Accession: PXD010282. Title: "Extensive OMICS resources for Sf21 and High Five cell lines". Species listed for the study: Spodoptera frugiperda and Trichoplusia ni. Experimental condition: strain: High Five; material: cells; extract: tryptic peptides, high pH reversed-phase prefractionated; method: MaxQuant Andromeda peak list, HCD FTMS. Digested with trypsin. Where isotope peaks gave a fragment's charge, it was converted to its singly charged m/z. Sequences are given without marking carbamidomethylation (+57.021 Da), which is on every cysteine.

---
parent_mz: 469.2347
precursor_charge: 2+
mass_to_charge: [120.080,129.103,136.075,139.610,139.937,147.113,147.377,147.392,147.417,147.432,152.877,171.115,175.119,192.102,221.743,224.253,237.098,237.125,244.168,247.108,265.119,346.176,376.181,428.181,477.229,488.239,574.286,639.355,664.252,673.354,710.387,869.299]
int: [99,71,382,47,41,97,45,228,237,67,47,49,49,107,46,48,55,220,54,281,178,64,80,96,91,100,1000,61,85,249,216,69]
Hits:
1. YTVPTNDK: 99%
Modified residues: none
Molecular formula: C41H64N10O15
Calculated monoisotopic mass: 936.4553 Da
Intensity explained: 62%
Bond coverage: 5 of 7
Measured neutral mass: 936.455 Da
Order taken from the database: Y1-T2, N6-D7
Peak labels: 129.103 y1-18; 136.075 immonium Y; 147.113 y1; 237.125 a2; 247.108 b2-18; 265.119 b2; 346.176 b3-18; 376.181 y3; 428.181 int. PTND; 477.229 y4; 574.286 y5; 673.354 y6